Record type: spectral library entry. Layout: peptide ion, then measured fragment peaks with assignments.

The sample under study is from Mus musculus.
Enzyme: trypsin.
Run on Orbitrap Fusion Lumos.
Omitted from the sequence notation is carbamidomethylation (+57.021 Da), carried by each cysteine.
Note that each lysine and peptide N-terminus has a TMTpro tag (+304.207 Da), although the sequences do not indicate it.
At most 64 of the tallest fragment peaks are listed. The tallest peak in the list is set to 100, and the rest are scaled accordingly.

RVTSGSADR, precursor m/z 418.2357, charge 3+
110.071 = 9
112.087 = 11 immonium R-NH3
113.071 = 4
115.086 = 9
116.070 = 10
158.056 = 4
158.092 = 17 y1-NH3
175.119 = 86 y1
215.126 = 5
231.161 = 7 b1(2+)
237.174 = 7
255.108 = 4
273.119 = 12 y2-NH3
286.162 = 3
289.170 = 4
305.214 = 5 whole tag
322.241 = 5
323.225 = 6
344.156 = 5 y3-NH3
361.183 = 5 y3
444.289 = 27
448.215 = 7 y4
466.233 = 4
505.236 = 23 y5
539.275 = 5
539.794 = 6 b8(2+)
543.357 = 10 b2-NH3
546.783 = 11
592.268 = 35 y6
644.404 = 4 b3-NH3
649.289 = 5
675.305 = 3 y7-H2O
675.379 = 4
678.389 = 7
680.394 = 7
693.315 = 38 y7
774.374 = 5 y8-H2O
778.432 = 5
780.438 = 5
792.383 = 40 y8
802.368 = 4
806.430 = 3
808.435 = 4
849.470 = 4
851.474 = 4
864.521 = 9 a6
892.516 = 11 b6
918.444 = 6
920.453 = 4
921.454 = 6
922.456 = 7
923.459 = 15
931.457 = 6
935.558 = 9
941.478 = 6
1005.505 = 4
1006.596 = 4
1051.540 = 7
1053.547 = 4
1075.534 = 6
1079.546 = 22
1096.570 = 100
1124.565 = 8
1252.692 = 21 p
Probability correct: 99%

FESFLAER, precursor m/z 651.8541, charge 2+
110.071 = 5
112.087 = 2 immonium R-NH3
116.071 = 2
120.081 = 15 immonium F
136.076 = 3
158.092 = 4 y1-NH3
175.119 = 24 y1
201.087 = 2
212.103 = 2
230.170 = 9
232.177 = 2
235.107 = 2
269.124 = 3
287.135 = 2 y2-NH3
305.214 = 11 whole tag
323.225 = 5
346.140 = 2 internal ESF-H2O
348.192 = 2 internal SFL
358.172 = 2 y3-NH3
359.027 = 3
364.150 = 2 internal ESF
375.199 = 2 y3
388.288 = 4
418.298 = 5
420.241 = 6
424.288 = 3 a1
451.320 = 10
452.283 = 7 b1
488.283 = 2 y4
491.278 = 3
517.367 = 5
532.341 = 2
548.300 = 3
548.373 = 4
565.363 = 3
566.326 = 3
574.315 = 2
580.341 = 2
581.326 = 3 b2
592.327 = 2
616.435 = 5
635.351 = 2 y5
661.383 = 2
667.374 = 2
668.357 = 9 b3
694.405 = 2
706.369 = 3
722.383 = 10 y6
747.431 = 2
768.434 = 2
787.430 = 3 a4
797.413 = 2 b4-H2O
815.425 = 11 b4
851.424 = 3 y7
928.508 = 3 b5
998.494 = 2
1055.513 = 2
1059.738 = 2
1073.536 = 3
1125.542 = 3
1128.553 = 20
1146.578 = 100
1172.567 = 7
1302.702 = 14 p
Probability correct: 99%

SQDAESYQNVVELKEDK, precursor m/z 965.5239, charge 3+
110.071 = 7
136.075 = 46 immonium Y
173.150 = 8
175.119 = 9
181.579 = 13
214.118 = 7 internal NV
223.108 = 8
225.098 = 6
226.082 = 7
230.170 = 82
232.177 = 25
243.108 = 12 internal QN
270.109 = 6
292.129 = 10 internal YQ
305.215 = 72 whole tag
323.225 = 10
331.124 = 7
364.251 = 9 a1
388.288 = 33
392.246 = 27 b1
406.173 = 8 internal YQN
418.211 = 9
419.257 = 10
451.320 = 82 y1
452.720 = 10
492.311 = 9 a2
502.296 = 8 b2-H2O
513.194 = 7
518.325 = 12
520.305 = 18 b2
566.347 = 25 y2
629.809 = 6
635.332 = 100 b3
677.375 = 18 y3-H2O
695.390 = 33 y3
706.369 = 40 b4
714.346 = 6
734.948 = 9 y7(2+)
807.418 = 10 a5
835.411 = 89 b5
894.448 = 9 a6
904.432 = 53 b6-H2O
919.502 = 8
922.443 = 65 b6
972.572 = 9
1057.512 = 14 a7
1067.497 = 14 b7-H2O
1085.504 = 29 b7
1085.654 = 7
1127.690 = 19 y4
1213.565 = 22 b8
1214.693 = 11
1240.771 = 14 y5
1327.605 = 41 b9
1351.801 = 9 y6-H2O
1359.193 = 6
1368.216 = 20
1369.814 = 15 y6
1370.719 = 7
1426.676 = 22 b10
1468.884 = 12 y7
1525.746 = 8 b11
2444.246 = 19 b16
2893.570 = 29
Probability correct: 99%

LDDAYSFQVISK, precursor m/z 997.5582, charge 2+
110.071 = 20
120.081 = 32 immonium F
136.075 = 36 immonium Y
158.092 = 6
174.153 = 6
175.119 = 18
181.587 = 33
183.113 = 6
183.149 = 8
199.107 = 6
227.066 = 6
228.134 = 6 internal QV
230.113 = 8
230.170 = 78
232.140 = 8
232.177 = 13
235.107 = 10 internal AY
248.193 = 8
276.134 = 7 internal FQ
302.098 = 7 internal DDA
305.214 = 61 whole tag
323.224 = 10
330.130 = 10
363.166 = 8 internal SFQ
376.252 = 10
388.287 = 14
390.303 = 25 a1
406.262 = 9
418.298 = 48 b1
419.158 = 6
420.240 = 9
434.256 = 7
441.728 = 6
451.320 = 54 y1
513.766 = 6
533.325 = 22 b2
538.352 = 43 y2
548.372 = 11
563.300 = 7
576.367 = 6
637.311 = 6
648.352 = 100 b3
651.435 = 35 y3
669.847 = 11
691.396 = 10 a4
719.389 = 58 b4
750.507 = 9 y4
854.456 = 22 a5
878.563 = 8 y5
882.452 = 47 b5
941.492 = 8 a6
951.473 = 28 b6-H2O
969.484 = 29 b6
993.457 = 7
1088.555 = 9 a7
1098.540 = 15 b7-H2O
1112.663 = 7 y7
1116.551 = 11 b7
1133.579 = 12
1216.612 = 8 a8
1244.610 = 32 b8
1343.682 = 9 b9
1455.645 = 7
1969.126 = 7
Probability correct: 99%

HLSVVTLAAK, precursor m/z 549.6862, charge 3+
110.071 = 13 immonium H
120.081 = 7
136.076 = 5
175.119 = 4
187.144 = 6
207.643 = 3
221.640 = 6 b1(2+)
230.170 = 35
248.194 = 4
305.214 = 79 whole tag
320.212 = 6
323.225 = 7
348.257 = 9
376.251 = 15
377.255 = 19
388.290 = 71
402.233 = 5
405.315 = 4
414.278 = 5 a1
418.298 = 41
434.276 = 8
442.273 = 31 b1
450.308 = 6
451.320 = 100 y1
460.292 = 6
461.304 = 14
477.299 = 8
478.302 = 41
491.294 = 8
521.345 = 13
522.357 = 28 y2
531.329 = 4
531.365 = 5
544.344 = 4
546.357 = 31
555.357 = 21 b2
561.368 = 4
562.352 = 13
589.362 = 5
593.394 = 24 y3
614.394 = 5 a3
624.378 = 56 b3-H2O
642.389 = 63 b3
652.399 = 4
657.425 = 8
674.451 = 4
675.399 = 29
678.337 = 5
695.452 = 6
706.478 = 6 y4
713.462 = 13 a4
723.447 = 33 b4-H2O
732.421 = 59
741.458 = 20 b4
775.462 = 8
777.405 = 4
781.442 = 7
803.457 = 32
807.525 = 6 y5
840.525 = 5 b5
846.498 = 4
874.494 = 32
923.563 = 28 b6-H2O
973.562 = 6
Probability correct: 99%

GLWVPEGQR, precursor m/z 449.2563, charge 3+
110.071 = 15
112.087 = 3 immonium R-NH3
115.087 = 4
116.071 = 4
120.081 = 13
136.076 = 10
147.113 = 3
158.092 = 8 y1-NH3
159.092 = 46 immonium W
169.061 = 5
169.076 = 3
175.119 = 28 y1
184.137 = 3
186.087 = 10 internal GQ
187.087 = 11
196.062 = 4
197.059 = 3
198.062 = 4
199.108 = 18 internal PE-CO
200.069 = 9
222.157 = 4
226.118 = 3
227.103 = 15 internal PE
228.154 = 8
230.170 = 13
232.177 = 3
252.232 = 3
269.124 = 6
284.124 = 8 internal PEG
286.151 = 5 y2-NH3
297.119 = 5
305.215 = 22 whole tag
321.209 = 8
326.146 = 9
334.241 = 8 a1
343.172 = 5 y3-NH3
347.223 = 27
348.226 = 59
360.199 = 40 y3
362.236 = 100 b1
374.205 = 6
376.253 = 18
404.283 = 15
412.182 = 5 internal PEGQ
417.211 = 14
418.298 = 5
421.273 = 16
447.325 = 48 a2
451.320 = 11
471.231 = 5 y4-H2O
472.215 = 4 y4-NH3
475.320 = 91 b2
489.242 = 35 y4
489.336 = 4
507.310 = 4
532.341 = 8
544.341 = 4
568.283 = 4 y5-H2O
569.268 = 10 y5-NH3
586.294 = 71 y5
603.414 = 3
617.409 = 3
633.404 = 23 a3
661.399 = 21 b3
Probability correct: 99%